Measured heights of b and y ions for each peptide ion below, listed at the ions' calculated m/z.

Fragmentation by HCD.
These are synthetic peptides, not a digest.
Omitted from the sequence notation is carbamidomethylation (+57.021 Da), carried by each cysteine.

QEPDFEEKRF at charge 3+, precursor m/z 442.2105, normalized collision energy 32
m/z 166.086 intensité 40 = y1; m/z 225.645 intensité 3 = y3++; m/z 258.108 intensité 9 = b2; m/z 290.166 intensité 8 = y4++; m/z 322.187 intensité 18 = y2; m/z 354.687 intensité 13 = y5++; m/z 428.222 intensité 54 = y6++; m/z 450.282 intensité 43 = y3
m/z 485.735 intensité 53 = y7++; m/z 534.261 intensité 100 = y8++; m/z 579.325 intensité 56 = y4; m/z 708.367 intensité 55 = y5; m/z 855.436 intensité 41 = y6; m/z 970.463 intensité 45 = y7

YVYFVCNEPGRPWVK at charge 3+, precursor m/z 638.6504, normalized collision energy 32
m/z 147.113 intensité 30 = y1; m/z 246.181 intensité 10 = y2; m/z 263.139 intensité 66 = b2; m/z 420.248 intensité 5 = y7++; m/z 426.202 intensité 10 = b3; m/z 529.313 intensité 23 = y4; m/z 541.791 intensité 5 = y9++; m/z 621.806 intensité 56 = y10++
m/z 671.340 intensité 69 = y11++; m/z 685.414 intensité 4 = y5; m/z 742.436 intensité 5 = y6; m/z 744.874 intensité 54 = y12++; m/z 826.406 intensité 100 = y13++; m/z 839.489 intensité 93 = y7; m/z 875.940 intensité 9 = y14++; m/z 968.531 intensité 14 = y8
m/z 1082.574 intensité 26 = y9; m/z 1242.605 intensité 33 = y10; m/z 1341.673 intensité 11 = y11

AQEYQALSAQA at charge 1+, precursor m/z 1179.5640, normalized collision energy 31
m/z 200.103 intensité 100 = b2; m/z 218.114 intensité 25 = y2; m/z 329.146 intensité 91 = b3; m/z 489.267 intensité 7 = y5; m/z 492.209 intensité 76 = b4; m/z 620.267 intensité 35 = b5; m/z 691.305 intensité 82 = b6; m/z 804.389 intensité 31 = b7
m/z 891.421 intensité 10 = b8; m/z 962.458 intensité 8 = b9

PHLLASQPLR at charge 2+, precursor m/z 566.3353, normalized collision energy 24
m/z 175.119 intensité 5 = y1; m/z 235.119 intensité 100 = b2; m/z 348.203 intensité 22 = b3; m/z 385.256 intensité 7 = y3; m/z 461.287 intensité 13 = b4; m/z 513.314 intensité 6 = y4; m/z 517.809 intensité 59 = y9++; m/z 532.324 intensité 12 = b5
m/z 600.346 intensité 21 = y5; m/z 619.356 intensité 2 = b6; m/z 671.383 intensité 35 = y6; m/z 747.415 intensité 5 = b7; m/z 784.468 intensité 63 = y7; m/z 897.552 intensité 91 = y8; m/z 1034.611 intensité 2 = y9

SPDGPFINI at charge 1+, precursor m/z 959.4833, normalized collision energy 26
m/z 185.092 intensité 1 = b2; m/z 246.145 intensité 2 = y2; m/z 357.140 intensité 5 = b4; m/z 359.229 intensité 3 = y3; m/z 454.193 intensité 3 = b5; m/z 601.262 intensité 36 = b6; m/z 603.350 intensité 23 = y5; m/z 660.372 intensité 21 = y6
m/z 714.346 intensité 100 = b7; m/z 775.398 intensité 4 = y7; m/z 828.389 intensité 32 = b8; m/z 872.451 intensité 9 = y8

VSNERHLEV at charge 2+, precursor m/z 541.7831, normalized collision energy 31
m/z 118.086 intensité 4 = y1; m/z 187.108 intensité 18 = b2; m/z 247.129 intensité 8 = y2; m/z 362.180 intensité 47 = b6++; m/z 418.722 intensité 44 = b7++; m/z 448.733 intensité 11 = y7++; m/z 483.244 intensité 100 = b8++; m/z 492.249 intensité 67 = y8++
m/z 497.272 intensité 5 = y4; m/z 586.294 intensité 23 = b5; m/z 653.373 intensité 15 = y5; m/z 723.353 intensité 93 = b6; m/z 782.416 intensité 12 = y6; m/z 836.437 intensité 39 = b7; m/z 896.458 intensité 43 = y7; m/z 965.480 intensité 16 = b8
m/z 983.490 intensité 74 = y8

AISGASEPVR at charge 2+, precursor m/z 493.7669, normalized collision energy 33
m/z 175.119 intensité 6 = y1; m/z 185.128 intensité 23 = b2; m/z 272.160 intensité 3 = b3; m/z 371.240 intensité 16 = y3; m/z 500.283 intensité 5 = y4; m/z 587.315 intensité 21 = y5; m/z 658.352 intensité 8 = y6; m/z 715.373 intensité 20 = y7
m/z 802.405 intensité 100 = y8

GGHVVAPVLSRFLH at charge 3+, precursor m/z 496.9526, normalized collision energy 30
m/z 156.077 intensité 70 = y1; m/z 252.109 intensité 88 = b3; m/z 269.161 intensité 5 = y2; m/z 309.672 intensité 30 = b7++; m/z 351.178 intensité 40 = b4; m/z 450.246 intensité 15 = b5; m/z 484.787 intensité 100 = y8++; m/z 520.306 intensité 50 = y9++
m/z 521.283 intensité 47 = b6; m/z 569.840 intensité 36 = y10++; m/z 610.849 intensité 21 = b12++; m/z 619.374 intensité 25 = y11++; m/z 659.362 intensité 36 = y5; m/z 667.391 intensité 20 = b13++; m/z 717.404 intensité 14 = b8; m/z 871.515 intensité 10 = y7
m/z 968.568 intensité 25 = y8; m/z 1039.605 intensité 9 = y9

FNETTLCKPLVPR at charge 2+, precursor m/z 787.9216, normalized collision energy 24
m/z 175.119 intensité 14 = y1; m/z 262.119 intensité 23 = b2; m/z 272.172 intensité 64 = y2; m/z 371.240 intensité 10 = y3; m/z 391.161 intensité 15 = b3; m/z 542.321 intensité 16 = y9++; m/z 581.377 intensité 100 = y5; m/z 592.845 intensité 35 = y10++
m/z 593.257 intensité 9 = b5; m/z 657.366 intensité 38 = y11++; m/z 706.341 intensité 13 = b6; m/z 709.472 intensité 23 = y6; m/z 714.387 intensité 27 = y12++; m/z 866.371 intensité 8 = b7; m/z 869.503 intensité 55 = y7; m/z 982.587 intensité 41 = y8
m/z 994.466 intensité 14 = b8; m/z 1083.634 intensité 33 = y9; m/z 1184.682 intensité 26 = y10; m/z 1303.672 intensité 29 = b11; m/z 1313.725 intensité 13 = y11

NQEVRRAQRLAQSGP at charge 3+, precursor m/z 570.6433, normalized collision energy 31
m/z 116.071 intensité 100 = y1; m/z 173.092 intensité 71 = y2; m/z 725.903 intensité 43 = b12++; m/z 797.930 intensité 14 = b14++; m/z 798.440 intensité 14 = y14++